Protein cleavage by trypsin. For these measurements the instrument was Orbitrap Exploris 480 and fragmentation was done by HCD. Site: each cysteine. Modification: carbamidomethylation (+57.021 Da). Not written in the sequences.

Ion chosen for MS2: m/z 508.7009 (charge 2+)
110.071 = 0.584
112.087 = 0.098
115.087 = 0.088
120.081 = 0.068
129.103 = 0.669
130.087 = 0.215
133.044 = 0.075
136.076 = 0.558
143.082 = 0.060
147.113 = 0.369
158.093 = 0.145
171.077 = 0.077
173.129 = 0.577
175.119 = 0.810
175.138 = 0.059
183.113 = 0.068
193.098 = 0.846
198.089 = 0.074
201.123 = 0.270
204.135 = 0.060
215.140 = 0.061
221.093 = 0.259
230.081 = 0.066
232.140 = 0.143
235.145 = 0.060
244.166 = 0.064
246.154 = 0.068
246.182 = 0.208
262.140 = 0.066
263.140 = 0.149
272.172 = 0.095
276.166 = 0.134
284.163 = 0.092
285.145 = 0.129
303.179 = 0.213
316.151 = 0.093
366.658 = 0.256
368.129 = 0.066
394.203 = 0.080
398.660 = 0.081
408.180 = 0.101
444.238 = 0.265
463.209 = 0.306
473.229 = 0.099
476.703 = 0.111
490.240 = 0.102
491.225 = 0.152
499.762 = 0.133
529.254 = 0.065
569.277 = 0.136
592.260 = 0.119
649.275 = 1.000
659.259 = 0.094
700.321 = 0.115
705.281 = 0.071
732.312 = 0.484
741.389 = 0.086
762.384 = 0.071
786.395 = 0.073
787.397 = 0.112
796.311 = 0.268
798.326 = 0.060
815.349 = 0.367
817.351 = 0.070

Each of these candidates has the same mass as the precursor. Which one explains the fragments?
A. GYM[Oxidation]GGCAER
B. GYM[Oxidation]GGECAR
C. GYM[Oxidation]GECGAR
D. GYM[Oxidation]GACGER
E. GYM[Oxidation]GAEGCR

Pick C, GYM[Oxidation]GECGAR. Series b and y, matched ions: 7 for A, 8 for B, 10 for C, 7 for D and 7 for E.

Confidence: secure
Explained peaks: 112.087 is imm R-NH3, 133.044 is imm C(cam), 136.076 is imm Y, 158.093 is y1-NH3, 175.119 is y1, 193.098 is a2, 221.093 is b2, 246.154 is y2, 303.179 is y3, 366.658 is y7-CH4SO++, 368.129 is b3, 398.660 is y7++, 463.209 is y4, 476.703 is prec-CH4SO++, 592.260 is y5, 649.275 is y6, 732.312 is y7-CH4SO, 796.311 is y7